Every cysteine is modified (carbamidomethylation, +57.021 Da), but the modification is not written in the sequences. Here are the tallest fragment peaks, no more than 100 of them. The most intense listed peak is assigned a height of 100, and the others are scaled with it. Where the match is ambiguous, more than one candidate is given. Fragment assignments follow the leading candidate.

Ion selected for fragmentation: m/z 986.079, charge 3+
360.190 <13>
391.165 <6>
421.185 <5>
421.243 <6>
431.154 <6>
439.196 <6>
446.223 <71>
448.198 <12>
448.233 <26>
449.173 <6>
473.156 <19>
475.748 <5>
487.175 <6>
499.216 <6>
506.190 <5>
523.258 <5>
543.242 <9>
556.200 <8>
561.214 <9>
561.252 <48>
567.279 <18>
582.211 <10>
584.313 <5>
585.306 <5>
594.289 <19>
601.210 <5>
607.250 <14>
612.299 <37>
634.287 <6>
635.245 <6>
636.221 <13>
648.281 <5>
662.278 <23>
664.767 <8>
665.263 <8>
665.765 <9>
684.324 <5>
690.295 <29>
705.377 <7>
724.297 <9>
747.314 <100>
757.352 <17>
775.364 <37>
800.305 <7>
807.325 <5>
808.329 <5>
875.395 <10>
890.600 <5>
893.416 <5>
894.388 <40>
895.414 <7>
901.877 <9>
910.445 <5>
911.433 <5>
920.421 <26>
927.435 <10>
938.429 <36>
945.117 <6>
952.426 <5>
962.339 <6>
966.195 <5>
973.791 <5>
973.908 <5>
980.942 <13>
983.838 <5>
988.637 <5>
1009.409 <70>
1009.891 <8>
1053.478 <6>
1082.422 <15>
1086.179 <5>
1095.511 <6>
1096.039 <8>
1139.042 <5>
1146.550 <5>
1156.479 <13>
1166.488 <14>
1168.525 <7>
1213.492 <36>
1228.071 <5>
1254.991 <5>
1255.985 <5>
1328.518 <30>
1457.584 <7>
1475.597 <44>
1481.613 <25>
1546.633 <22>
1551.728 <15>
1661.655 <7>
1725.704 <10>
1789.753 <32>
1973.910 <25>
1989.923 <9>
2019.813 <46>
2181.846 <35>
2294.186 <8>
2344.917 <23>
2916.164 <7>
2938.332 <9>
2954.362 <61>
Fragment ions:
446.223,y4
561.252,y5
690.295,y6
747.314,y7
894.388,y8
1009.409,y9
1156.479,y10
1213.492,y11
607.250,y11 2+
1328.518,y12
664.767,y12 2+
1475.597,y13
1546.633,y14
1661.655,y15
1009.891,y20 2+
2181.846,y21
2344.917,y22
612.299,b5
775.364,b6
938.429,b7
1481.613,b14
543.242,y5-H2O
1457.584,y13-H2O
1082.422,y21-H2O 2+
360.190,b3-H2O
594.289,b5-H2O
757.352,b6-H2O
920.421,b7-H2O
1725.704,b16-H2O
499.216,int(TYAY)
665.263,y12 2+ isotope
665.765,y12 2+ 2nd isotope
Assignment: LTYAYYYGGDAGDAFDGFDFGEDPSDK
P(correct): 0.99
Calculated monoisotopic mass: 2955.2035 Da
Bond coverage: 15 of 26
Residues whose order the peaks leave open: L1-Y5, G8-G12, P24-K27

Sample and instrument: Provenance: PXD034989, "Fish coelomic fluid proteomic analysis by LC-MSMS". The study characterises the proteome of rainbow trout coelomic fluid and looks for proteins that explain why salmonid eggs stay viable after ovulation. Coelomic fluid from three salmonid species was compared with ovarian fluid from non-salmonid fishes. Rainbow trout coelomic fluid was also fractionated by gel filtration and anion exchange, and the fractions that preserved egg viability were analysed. Digestion was done with trypsin. MS used: timsTOF Pro.